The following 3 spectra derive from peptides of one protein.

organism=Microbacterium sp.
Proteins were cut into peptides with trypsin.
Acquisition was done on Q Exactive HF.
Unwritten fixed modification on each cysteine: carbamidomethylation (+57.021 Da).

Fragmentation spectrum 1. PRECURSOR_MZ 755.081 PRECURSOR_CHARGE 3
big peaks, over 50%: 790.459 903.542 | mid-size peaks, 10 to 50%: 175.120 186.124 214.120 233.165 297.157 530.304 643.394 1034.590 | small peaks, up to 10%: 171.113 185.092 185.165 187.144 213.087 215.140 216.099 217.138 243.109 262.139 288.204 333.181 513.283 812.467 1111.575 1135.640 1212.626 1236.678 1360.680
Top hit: KLTGGLNQTNTTMIFINQLR
Certainty: near certain
Close rivals: nothing close
Fragment ions: 175.120 (y1), 288.204 (y2), 530.304 (y4), 643.394 (y5), 790.459 (y6), 903.542 (y7), 1034.590 (y8), 1135.640 (y9), 1236.678 (y10), 812.467 (b8), 1360.680 (b13), 513.283 (y4-NH3), 1111.575 (b11-NH3), 1212.626 (b12-NH3), 171.113 (internal GL), 187.144 (internal LT-CO), 215.140 (internal LT), 216.099 (internal TN), 243.109 (internal NQ)

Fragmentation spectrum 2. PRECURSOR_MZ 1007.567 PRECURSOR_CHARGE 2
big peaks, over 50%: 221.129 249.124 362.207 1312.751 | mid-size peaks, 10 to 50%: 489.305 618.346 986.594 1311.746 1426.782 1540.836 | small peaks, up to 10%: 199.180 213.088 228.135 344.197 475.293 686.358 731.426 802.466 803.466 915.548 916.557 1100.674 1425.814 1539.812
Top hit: TFLLNNPDIALAIETQIK
Certainty: near certain
Close rivals: nothing close
Fragment ions: 489.305 (y4), 618.346 (y5), 731.426 (y6), 802.466 (y7), 915.548 (y8), 986.594 (y9), 1311.746 (y12), 1425.814 (y13), 1539.812 (y14), 249.124 (b2), 362.207 (b3), 475.293 (b4), 344.197 (b3-H2O), 686.358 (b6-NH3), 221.129 (a2), 213.088 (internal PD), 228.135 (internal LN), 803.466 (y7+i), 1312.751 (y12+i)

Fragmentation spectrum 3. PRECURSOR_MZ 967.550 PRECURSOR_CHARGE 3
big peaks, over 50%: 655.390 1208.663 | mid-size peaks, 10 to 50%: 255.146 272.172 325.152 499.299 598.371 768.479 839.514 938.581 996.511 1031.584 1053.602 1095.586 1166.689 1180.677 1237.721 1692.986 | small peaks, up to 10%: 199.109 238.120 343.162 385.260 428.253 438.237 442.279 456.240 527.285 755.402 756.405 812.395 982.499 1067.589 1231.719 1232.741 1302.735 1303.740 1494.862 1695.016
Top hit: LGSDERAPVAVIPTGSIALDVALGVGGLPR
Certainty: near certain
Close rivals: nothing close
Fragment ions: 272.172 (y2), 385.260 (y3), 442.279 (y4), 499.299 (y5), 598.371 (y6), 655.390 (y7), 768.479 (y8), 839.514 (y9), 938.581 (y10), 1053.602 (y11), 1166.689 (y12), 1237.721 (y13), 1494.862 (y16), 1692.986 (y18), 996.511 (b10), 1095.586 (b11), 1208.663 (b12), 255.146 (y2-NH3), 1067.589 (a11), 1180.677 (a12), 199.109 (internal PT), 343.162 (internal PTGS), 527.285 (internal PTGSIA)

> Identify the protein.
Recombinase RecA (recA, A0ACD4B200, Microbacterium maritypicum).

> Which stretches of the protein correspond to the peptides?
LGSDERAPVAVIPTGSIALDVALGVGGLPR (30-59), KLTGGLNQTNTTMIFINQLR (178-197), TFLLNNPDIALAIETQIK (308-325).

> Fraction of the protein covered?
19% of the sequence (68 out of 349 residues).